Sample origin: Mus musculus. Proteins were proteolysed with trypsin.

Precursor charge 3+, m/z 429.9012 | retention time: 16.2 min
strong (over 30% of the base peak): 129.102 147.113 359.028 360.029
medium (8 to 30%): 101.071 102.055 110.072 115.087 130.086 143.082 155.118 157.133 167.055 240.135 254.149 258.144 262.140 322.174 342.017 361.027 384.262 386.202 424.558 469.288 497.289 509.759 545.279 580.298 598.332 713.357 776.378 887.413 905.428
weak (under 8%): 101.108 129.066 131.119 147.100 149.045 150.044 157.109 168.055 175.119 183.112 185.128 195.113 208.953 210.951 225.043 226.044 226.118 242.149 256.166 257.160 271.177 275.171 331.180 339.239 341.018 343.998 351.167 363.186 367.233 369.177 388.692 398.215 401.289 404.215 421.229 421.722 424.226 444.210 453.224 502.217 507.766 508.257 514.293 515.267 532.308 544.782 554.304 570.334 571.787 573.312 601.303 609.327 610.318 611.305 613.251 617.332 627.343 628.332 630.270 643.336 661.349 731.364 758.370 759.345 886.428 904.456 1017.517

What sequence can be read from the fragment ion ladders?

The precursor has m/z 429.9012 and charge 3+, which gives a neutral mass of 1286.682 Da.

y ladder from the C-terminus, baseline water + proton = 19.018:
y1 147.113: +128.095 = K
y2 275.171: +128.058 = Q
y3 404.215: +129.044 = E
y4 532.308: +128.093 = K
y5 661.349: +129.041 = E
y6 776.378: +115.029 = D
y8 1017.517: +241.139 = possibly L/I + Q
The gap from the last y ion to the whole peptide (MH+) is 270.17, which corresponds to a gap of unknown composition

Reading the b ions from the N-terminus, with a proton (1.007) as the start:
b 271.177: +270.170 = a gap of unknown composition
b 384.262: +113.085 = L/I
b 627.343: +243.081 = possibly D + Q, or E + N, or G + W

From b 384.262, y 776.378 and the neutral mass: 128.06 = Q

Result: [270.170]LQDEKEQK, incomplete where a mass is shown. L = Leu or Ile.

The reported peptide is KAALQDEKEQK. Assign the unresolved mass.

Gap 270.170 -> KAA (270.169)
The peptide's calculated mass is 1286.683 Da.

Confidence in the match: very high
Fragment ions:
129.102,y1-H2O
147.113,y1
130.086,y1-NH3
322.174,y5-H2O(2+)
776.378,y6
258.144,y2-NH3
102.055,immonium E
580.298,y10(2+)
424.558,precursor-NH3(3+) isotope
386.202,y3-H2O
101.071,immonium Q
384.262,b4
254.149,b3-NH3
545.279,y9(2+) isotope
887.413,y7-NH3
424.226,precursor-NH3(3+)
544.782,y9(2+)
532.308,y4
183.112,b2-NH3
257.160,y2-H2O
661.349,y5
275.171,y2
367.233,b4-NH3
331.180,y5(2+)
627.343,b6
759.345,y6-NH3
404.215,y3
444.210,y7-NH3(2+)
886.428,y7-H2O
271.177,b3
101.108,a1
571.787,y10-NH3(2+)
256.166,internal-AAL
643.336,y5-H2O
758.370,y6-H2O
610.318,b6-NH3
514.293,y4-H2O
388.692,y6(2+)
502.217,internal-DEKE
1017.517,y8